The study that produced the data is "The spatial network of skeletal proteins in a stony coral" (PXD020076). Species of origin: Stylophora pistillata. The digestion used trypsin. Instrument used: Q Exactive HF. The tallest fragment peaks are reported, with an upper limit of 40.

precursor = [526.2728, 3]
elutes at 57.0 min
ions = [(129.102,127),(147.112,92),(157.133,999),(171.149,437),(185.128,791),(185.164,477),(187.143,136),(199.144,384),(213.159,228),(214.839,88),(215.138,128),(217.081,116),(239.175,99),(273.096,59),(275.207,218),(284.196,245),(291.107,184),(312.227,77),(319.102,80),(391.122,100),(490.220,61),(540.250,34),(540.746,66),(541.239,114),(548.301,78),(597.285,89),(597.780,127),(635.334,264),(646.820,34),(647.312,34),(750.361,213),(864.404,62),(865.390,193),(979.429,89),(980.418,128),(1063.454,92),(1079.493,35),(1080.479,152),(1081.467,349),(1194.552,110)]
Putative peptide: ALVVITDN(+0.98)N(+0.98)SGTDKK, 85%
Molecular formula: C66H113N17O27
Calculated mass: 1575.7992 Da
Precursor error: -1.7 ppm
Matched intensity: 83%
Bond coverage: 11 of 14
Protein: Hemicentin-like protein (g11674, M1HHN9)
Protein positions: 386-400
Neutral mass: 1575.797 Da
Residues whose order the peaks leave open: A1-L2, G11-D13
What each peak is: 129.102 is y_1-H2O, 147.112 is y_1, 157.133 is a_2, 171.149 is int(VV-CO), 185.128 is b_2, 185.164 is int(LV-CO), 187.143 is int(IT-CO), 199.144 is int(VV), 213.159 is int(LV), 215.138 is int(IT), 217.081 is int(TD), 275.207 is y_2, 284.196 is b_3, 312.227 is int(LVV), 541.239 is y_10 2+, 548.301 is y_5, 597.780 is y_11 2+, 635.334 is y_6, 647.312 is y_12 2+, 750.361 is y_7, 865.390 is y_8, 980.418 is y_9, 1063.454 is y_10-H2O, 1081.467 is y_10, 1194.552 is y_11